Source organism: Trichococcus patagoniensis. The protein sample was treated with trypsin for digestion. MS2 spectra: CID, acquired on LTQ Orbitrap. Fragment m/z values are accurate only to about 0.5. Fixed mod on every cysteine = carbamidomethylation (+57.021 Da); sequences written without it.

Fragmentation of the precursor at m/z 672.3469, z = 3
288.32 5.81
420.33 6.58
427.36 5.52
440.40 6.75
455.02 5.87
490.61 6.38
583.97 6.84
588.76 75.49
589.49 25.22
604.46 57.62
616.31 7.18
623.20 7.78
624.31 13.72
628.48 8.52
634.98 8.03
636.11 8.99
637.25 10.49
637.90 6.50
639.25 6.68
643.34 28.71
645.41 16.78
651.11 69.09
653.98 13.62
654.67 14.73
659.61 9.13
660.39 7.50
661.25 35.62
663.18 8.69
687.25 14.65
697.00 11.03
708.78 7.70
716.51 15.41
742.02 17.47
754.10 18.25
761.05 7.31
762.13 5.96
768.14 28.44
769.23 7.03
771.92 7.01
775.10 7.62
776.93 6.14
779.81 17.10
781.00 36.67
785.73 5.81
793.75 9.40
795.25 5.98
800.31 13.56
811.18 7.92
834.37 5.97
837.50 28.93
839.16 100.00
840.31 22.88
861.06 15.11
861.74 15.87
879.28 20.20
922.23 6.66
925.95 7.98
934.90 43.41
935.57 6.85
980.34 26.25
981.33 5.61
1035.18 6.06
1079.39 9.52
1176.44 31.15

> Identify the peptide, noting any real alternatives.
1) M[Oxidation]GHIELAAPVTHVWYFK (0.98)

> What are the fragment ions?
{"420.33": "b8++", "455.02": "b4+", "490.61": "y7++", "583.97": "b5+", "588.76": "y9++", "604.46": "y15+++", "624.31": "y10++", "637.25": "b12++", "643.34": "y4+", "659.61": "y11++", "687.25": "b13++", "697.00": "b6+", "716.51": "y12++", "742.02": "y5+", "768.14": "b7+", "769.23": "b7+ M+1", "779.81": "b14++", "781.00": "y13++", "837.50": "y14++", "839.16": "b8+", "840.31": "b8+ M+1", "861.74": "b15++", "879.28": "y6+", "934.90": "b16++ or y16++", "980.34": "y7+", "981.33": "y7+ M+1", "1035.18": "b10+", "1079.39": "y8+", "1176.44": "y9+"}

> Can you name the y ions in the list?
y4, y5, y6, y7, y8, y9, y10, y11, y12, y13, y14 and y15.

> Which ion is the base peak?
m/z 839.16 is identified as b8+, representing the first 8 residues (MGHIELAA), charge 1+.

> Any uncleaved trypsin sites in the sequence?
Zero missed sites.

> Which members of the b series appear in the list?
b4, b5, b6, b7, b8, b10, b12, b13, b14 and b15.